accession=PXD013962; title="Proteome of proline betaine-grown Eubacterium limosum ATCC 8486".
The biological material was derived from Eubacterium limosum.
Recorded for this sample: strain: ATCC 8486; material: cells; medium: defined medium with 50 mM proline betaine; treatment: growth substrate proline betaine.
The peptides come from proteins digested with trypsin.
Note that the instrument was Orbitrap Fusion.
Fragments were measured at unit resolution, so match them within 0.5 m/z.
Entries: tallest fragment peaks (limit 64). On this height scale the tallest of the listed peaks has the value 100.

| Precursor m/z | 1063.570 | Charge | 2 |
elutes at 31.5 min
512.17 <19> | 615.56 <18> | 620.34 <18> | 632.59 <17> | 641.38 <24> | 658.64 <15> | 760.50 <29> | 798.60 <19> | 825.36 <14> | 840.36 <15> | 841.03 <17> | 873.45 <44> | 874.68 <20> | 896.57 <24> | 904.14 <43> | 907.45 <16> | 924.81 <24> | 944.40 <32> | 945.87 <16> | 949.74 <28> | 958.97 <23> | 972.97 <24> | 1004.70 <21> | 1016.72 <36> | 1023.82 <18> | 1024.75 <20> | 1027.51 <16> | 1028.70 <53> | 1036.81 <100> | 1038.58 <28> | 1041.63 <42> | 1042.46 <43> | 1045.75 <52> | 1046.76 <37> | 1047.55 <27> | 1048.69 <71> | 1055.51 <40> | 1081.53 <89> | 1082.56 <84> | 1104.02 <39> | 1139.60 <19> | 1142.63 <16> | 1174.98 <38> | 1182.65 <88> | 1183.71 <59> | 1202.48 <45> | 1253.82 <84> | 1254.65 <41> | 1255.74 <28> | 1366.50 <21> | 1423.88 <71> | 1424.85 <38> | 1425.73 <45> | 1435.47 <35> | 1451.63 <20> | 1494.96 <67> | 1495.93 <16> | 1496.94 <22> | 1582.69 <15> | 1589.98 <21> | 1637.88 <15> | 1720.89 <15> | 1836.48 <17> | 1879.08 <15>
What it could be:
  KYNLIAGIATPAAMSAYAATK (99%)
Elemental formula: C96H156N24O28S
Explained intensity: 41%
Backbone bonds with an ion: 9 of 20
Observed mass: 2125.125 Da
Order taken from the database: K1-N3, A12-A19, T20-K21
Fragment ions:
| m/z | ion |
|---|---|
| 615.56 | b5-NH3 |
| 632.59 | b5 |
| 760.50 | b7 |
| 873.45 | b8 |
| 896.57 | y9-NH3 |
| 1045.75 | b10 |
| 1046.76 | b10+i |
| 1055.51 | prec-NH3(2+) |
| 1081.53 | y11 |
| 1142.63 | b11 |
| 1182.65 | y12 |
| 1183.71 | y12+i |
| 1253.82 | y13 |
| 1254.65 | y13+i |
| 1423.88 | y15 |
| 1424.85 | y15+i |
| 1494.96 | y16 |
| 1495.93 | y16+i |
| 1589.98 | y17-H2O |
| 1720.89 | y18 |
| 1879.08 | b19 |